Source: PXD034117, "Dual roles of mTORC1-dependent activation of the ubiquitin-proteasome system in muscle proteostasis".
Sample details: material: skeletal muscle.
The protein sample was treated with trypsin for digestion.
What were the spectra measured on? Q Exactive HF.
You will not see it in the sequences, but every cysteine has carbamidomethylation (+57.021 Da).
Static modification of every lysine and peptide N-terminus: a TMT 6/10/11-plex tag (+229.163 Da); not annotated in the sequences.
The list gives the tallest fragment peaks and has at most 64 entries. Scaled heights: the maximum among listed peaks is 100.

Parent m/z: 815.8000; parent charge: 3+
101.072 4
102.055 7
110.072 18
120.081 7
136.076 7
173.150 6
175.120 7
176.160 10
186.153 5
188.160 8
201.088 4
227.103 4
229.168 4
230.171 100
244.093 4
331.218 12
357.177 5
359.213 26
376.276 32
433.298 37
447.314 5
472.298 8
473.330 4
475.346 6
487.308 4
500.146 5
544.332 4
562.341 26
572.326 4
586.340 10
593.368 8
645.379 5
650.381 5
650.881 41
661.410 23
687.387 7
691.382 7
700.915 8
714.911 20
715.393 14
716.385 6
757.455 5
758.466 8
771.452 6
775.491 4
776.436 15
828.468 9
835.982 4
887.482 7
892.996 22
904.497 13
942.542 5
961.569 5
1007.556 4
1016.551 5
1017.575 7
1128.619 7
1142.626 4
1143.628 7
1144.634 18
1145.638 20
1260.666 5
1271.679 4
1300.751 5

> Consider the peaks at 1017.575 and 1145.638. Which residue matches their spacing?
The step is 128.063; glutamine (Q) has residue mass 128.059 and matches it.

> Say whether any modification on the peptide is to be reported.
No modifications to list.

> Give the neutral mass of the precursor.
(m/z − 1.00728) × 3 = 2444.378 Da.

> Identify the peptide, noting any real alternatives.
1. ELNELKDQIQDVEGK, 0.99

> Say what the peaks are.
376.276 -> y(1), 433.298 -> y(2), 562.341 -> y(3), 661.410 -> y(4), 776.436 -> y(5), 904.497 -> y(6), 1017.575 -> y(7), 1145.638 -> y(8), 1260.666 -> y(9), 359.213 -> b(1), 472.298 -> b(2), 586.340 -> b(3), 828.468 -> b(5), 593.368 -> b(6) 2+, 1300.751 -> b(7), 650.881 -> b(7) 2+, 714.911 -> b(8) 2+, 771.452 -> b(9) 2+, 892.996 -> b(11) 2+, 544.332 -> y(3)-H2O, 1128.619 -> y(8)-NH3, 331.218 -> a(1), 244.093 -> internal NE, 357.177 -> internal LNE, 101.072 -> immonium Q, 102.055 -> immonium E, 230.171 -> intact tag